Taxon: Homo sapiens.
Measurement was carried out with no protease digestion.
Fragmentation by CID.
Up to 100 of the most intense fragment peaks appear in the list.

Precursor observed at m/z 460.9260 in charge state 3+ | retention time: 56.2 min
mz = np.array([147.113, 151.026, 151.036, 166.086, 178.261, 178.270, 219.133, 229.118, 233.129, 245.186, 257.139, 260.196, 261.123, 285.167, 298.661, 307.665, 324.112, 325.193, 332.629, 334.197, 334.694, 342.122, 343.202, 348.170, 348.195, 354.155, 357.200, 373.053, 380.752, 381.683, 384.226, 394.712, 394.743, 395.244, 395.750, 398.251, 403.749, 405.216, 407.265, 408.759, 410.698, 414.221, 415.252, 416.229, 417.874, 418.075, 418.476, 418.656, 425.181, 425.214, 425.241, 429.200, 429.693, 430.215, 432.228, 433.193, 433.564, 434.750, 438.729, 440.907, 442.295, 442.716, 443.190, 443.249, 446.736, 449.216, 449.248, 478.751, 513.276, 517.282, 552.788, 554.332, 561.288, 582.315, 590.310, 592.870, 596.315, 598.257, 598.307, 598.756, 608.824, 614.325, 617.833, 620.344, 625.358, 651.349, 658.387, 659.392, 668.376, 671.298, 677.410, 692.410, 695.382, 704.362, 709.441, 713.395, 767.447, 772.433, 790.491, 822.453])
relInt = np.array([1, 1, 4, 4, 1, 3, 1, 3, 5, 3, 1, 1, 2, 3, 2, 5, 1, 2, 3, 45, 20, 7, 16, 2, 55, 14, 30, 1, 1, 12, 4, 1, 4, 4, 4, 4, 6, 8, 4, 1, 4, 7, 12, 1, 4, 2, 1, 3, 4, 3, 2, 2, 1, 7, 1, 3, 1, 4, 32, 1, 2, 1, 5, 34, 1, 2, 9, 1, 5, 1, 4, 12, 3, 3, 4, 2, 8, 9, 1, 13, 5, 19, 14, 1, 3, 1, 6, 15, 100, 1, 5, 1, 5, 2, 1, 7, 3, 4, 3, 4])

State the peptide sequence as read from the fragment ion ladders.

The precursor is at m/z 460.9260, its charge is 3+, and its neutral mass is 1379.756 Da.

y series, reading in from the C-terminus, initial value water plus a proton (19.018):
y1 147.113: +128.095 = K
y2 260.196: +113.083 = L/I
y3 407.265: +147.069 = F
y4 554.332: +147.067 = F
y5 668.376: +114.044 = N
y6 767.447: +99.071 = V
Subtract the last y ion from the whole peptide (MH+): 613.32 = a gap, not read here

b ladder, starting at 1.007 for a proton, read from the N-terminus:
b2 285.167: +284.160 = a mass that would fit Q + R
b3 398.251: +113.084 = L/I
b4 513.276: +115.025 = D
b5 614.325: +101.049 = T
b6 713.395: +99.070 = V

These steps get as far as [284.160]LDTVNFFLK, leaving the gaps open. Read L as L or I.

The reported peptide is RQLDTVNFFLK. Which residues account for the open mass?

RQ accounts for the 284.160 gap (calc. 284.160).
The whole peptide comes to 1379.756 Da, against 1379.756 measured.

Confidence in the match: confident, 99%
Fragment annotation:
ion	m/z
y1	147.11
int. LD	229.12
b4++	257.14
y2	260.20
b2	285.17
b5-H2O++	298.66
b5++	307.67
y5++	334.69
b6-H2O++	348.20
b6++	357.20
y6++	384.23
b3	398.25
b7-H2O++	405.22
y3	407.27
b7++	414.22
y7++	434.75
b8-H2O++	478.75
b4	513.28
y4	554.33
b9++	561.29
b5-H2O	596.32
b10-H2O++	608.82
b5	614.33
b10++	617.83
y5-NH3	651.35
y5	668.38
b6-H2O	695.38
b6	713.40
y6	767.45